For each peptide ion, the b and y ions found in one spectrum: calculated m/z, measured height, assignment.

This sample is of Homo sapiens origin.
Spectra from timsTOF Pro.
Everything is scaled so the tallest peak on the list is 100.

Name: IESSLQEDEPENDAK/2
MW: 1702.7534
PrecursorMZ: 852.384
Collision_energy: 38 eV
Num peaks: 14
218.150 69 y2
333.177 46 y3
417.198 54 b4
447.220 64 y4
530.282 56 b5
658.341 40 b6
673.315 37 y6
787.383 33 b7
902.410 42 b8
917.385 97 y8
1046.427 37 y9
1174.486 48 y10
1287.570 100 y11
1461.634 73 y13

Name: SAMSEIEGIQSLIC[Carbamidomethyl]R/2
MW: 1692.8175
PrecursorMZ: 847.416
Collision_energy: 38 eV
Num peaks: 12
335.150 62 y2
448.234 76 y3
506.192 59 b5
561.318 100 y4
648.350 71 y5
748.318 47 b7
776.408 66 y6
805.340 31 b8
946.514 91 y8
1046.482 83 b10
1075.556 93 y9
1188.641 37 y10

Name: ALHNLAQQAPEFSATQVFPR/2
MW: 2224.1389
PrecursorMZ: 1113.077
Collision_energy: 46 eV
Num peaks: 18
272.172 38 y2
322.187 24 b3
419.240 44 y3
436.230 25 b4
549.314 43 b5
620.352 20 b6
646.367 29 y5
748.410 59 b7
818.452 25 y7
876.469 38 b8
905.484 57 y8
947.506 31 b9
1044.558 22 b10
1052.552 29 y9
1173.601 17 b11
1278.648 100 y11
1349.685 14 y12
1676.839 61 y15

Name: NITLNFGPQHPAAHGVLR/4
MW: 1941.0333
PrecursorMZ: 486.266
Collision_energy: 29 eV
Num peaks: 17
410.743 61 y8(2+)
444.293 81 y4
479.272 100 y9(2+)
581.352 30 y5
591.828 61 y11(2+)
620.339 77 y12(2+)
652.389 26 y6
703.377 79 b6
723.426 49 y7
750.895 58 y14(2+)
778.392 34 b15(2+)
820.479 42 y8
857.452 13 b8
957.538 36 y9
1085.596 49 y10
1182.649 17 y11
1239.671 26 y12

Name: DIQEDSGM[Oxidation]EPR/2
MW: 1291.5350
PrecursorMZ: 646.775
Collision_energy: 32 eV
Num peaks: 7
357.177 86 b3
605.271 68 y5
692.303 60 y6
807.330 40 y7
936.373 35 y8
1021.378 52 b9
1064.431 100 y9

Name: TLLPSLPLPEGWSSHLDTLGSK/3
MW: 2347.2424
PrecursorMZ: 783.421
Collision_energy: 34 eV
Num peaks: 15
215.139 98 b2
234.145 47 y2
328.223 37 b3
620.325 61 y6
625.392 61 b6
644.320 62 y12(2+)
733.409 80 y7
813.910 52 y15(2+)
862.436 52 y16(2+)
870.468 89 y8
918.978 65 y17(2+)
1011.021 100 y19(2+)
1044.532 38 y10
1230.611 46 y11
1513.728 50 y14

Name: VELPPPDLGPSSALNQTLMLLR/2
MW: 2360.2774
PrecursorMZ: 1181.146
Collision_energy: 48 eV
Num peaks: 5
439.255 76 b4
861.472 38 b8
918.493 65 b9
1101.645 100 y9
1189.610 9 b12

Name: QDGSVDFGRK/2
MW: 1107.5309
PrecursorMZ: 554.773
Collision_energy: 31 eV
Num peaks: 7
507.304 38 y4
622.331 91 y5
721.399 79 y6
808.431 72 y7
865.453 31 y8
962.433 50 b9
980.480 100 y9

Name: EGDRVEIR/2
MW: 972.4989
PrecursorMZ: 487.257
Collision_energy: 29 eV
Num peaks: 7
288.203 100 y2
417.246 39 y3
458.199 38 b4
516.314 52 y4
557.268 66 b5
686.310 35 b6
799.394 37 b7

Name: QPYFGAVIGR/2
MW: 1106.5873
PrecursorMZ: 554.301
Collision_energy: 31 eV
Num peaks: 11
345.224 67 y3
389.182 36 b3
444.293 32 y4
515.330 33 y5
536.250 27 b4
572.352 75 y6
719.420 71 y7
763.377 18 b7
882.483 100 y8
933.483 18 b9
979.536 13 y9

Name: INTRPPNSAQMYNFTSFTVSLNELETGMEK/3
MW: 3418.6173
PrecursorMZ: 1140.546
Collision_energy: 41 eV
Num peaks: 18
485.283 11 b4
565.265 19 y5
605.803 55 b11(2+)
694.308 44 y6
725.858 49 y13(2+)
793.432 38 b7
807.392 37 y7
911.931 50 b16(2+)
1035.989 34 b18(2+)
1050.477 100 y9
1085.523 57 b19(2+)
1105.520 5 y19(2+)
1314.104 44 y23(2+)
1349.662 51 y12
1363.666 50 b24(2+)
1373.663 37 b12
1428.187 28 b25(2+)
1450.709 25 y13

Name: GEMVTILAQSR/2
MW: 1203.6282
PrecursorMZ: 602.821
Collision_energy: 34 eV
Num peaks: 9
318.112 43 b3
390.210 51 y3
461.247 56 y4
518.228 45 b5
574.331 100 y5
687.415 42 y6
788.462 97 y7
887.531 63 y8
1018.571 27 y9

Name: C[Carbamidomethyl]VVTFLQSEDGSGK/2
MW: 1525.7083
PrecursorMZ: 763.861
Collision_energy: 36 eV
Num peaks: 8
260.106 100 b2
359.175 76 b3
807.348 64 y8
848.433 27 b7
920.432 50 y9
1064.508 43 b9
1067.500 35 y10
1168.548 82 y11

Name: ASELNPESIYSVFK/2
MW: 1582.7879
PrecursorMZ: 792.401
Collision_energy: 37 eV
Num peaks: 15
288.119 53 b3
401.203 56 b4
515.246 55 b5
643.345 38 y5
741.341 46 b7
756.429 63 y6
828.373 49 b8
843.461 60 y7
941.457 61 b9
972.504 42 y8
1069.556 72 y9
1104.521 29 b10
1183.599 100 y10
1296.683 35 y11
1437.690 48 b13